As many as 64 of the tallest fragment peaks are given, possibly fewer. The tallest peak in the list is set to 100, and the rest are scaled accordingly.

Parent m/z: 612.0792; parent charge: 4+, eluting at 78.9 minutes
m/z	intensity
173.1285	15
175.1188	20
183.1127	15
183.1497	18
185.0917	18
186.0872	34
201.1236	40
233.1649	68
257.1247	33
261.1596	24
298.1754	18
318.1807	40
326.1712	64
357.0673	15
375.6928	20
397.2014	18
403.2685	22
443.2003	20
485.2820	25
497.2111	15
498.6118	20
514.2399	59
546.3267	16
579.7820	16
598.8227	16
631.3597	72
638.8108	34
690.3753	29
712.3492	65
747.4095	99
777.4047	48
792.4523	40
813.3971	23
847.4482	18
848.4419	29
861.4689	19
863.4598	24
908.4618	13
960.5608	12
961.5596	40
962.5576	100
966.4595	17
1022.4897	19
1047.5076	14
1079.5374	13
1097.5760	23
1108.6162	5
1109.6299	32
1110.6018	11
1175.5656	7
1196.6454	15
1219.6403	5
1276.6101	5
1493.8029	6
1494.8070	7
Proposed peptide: NAAWAPLDLPSIVSEHLPMKQK [90%]
PTMs: none; Mass error: -0.4 ppm; Share of listed intensity explained: 38%; Cleavages seen: 10 of 21; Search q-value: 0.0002; Protein: Germinal-center associated nuclear protein (Mcm3ap, Q9WUU9); Protein positions: 1327-1348; Species: Mus musculus; Measured neutral mass: 2444.288 Da
Assigned peaks:
mz,ion
186.0872,b2
257.1247,b3
298.1754,internal-LPS
326.1712,internal-PLD
403.2685,y3
443.2003,b4
497.2111,b5-NH3
498.6118,y13 3+
514.2399,b5
598.8227,y10 2+
631.3597,y5
690.3753,y12-NH3 2+
747.4095,y13 2+
861.4689,y15 2+
1097.5760,y9
1196.6454,y10
1493.8029,y13
1494.8070,y13 M+1

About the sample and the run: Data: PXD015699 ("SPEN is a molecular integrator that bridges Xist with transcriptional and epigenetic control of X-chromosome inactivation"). organism=Mus musculus. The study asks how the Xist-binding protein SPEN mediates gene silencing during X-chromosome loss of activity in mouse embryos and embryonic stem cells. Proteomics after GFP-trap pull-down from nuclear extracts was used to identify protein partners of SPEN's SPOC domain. Conditions of this sample: material: nuclear extract; extract: GFP-trap immunoprecipitate. The proteins were cleaved with trypsin. The fragmentation method was HCD, and the measurements were made on Q Exactive HF-X.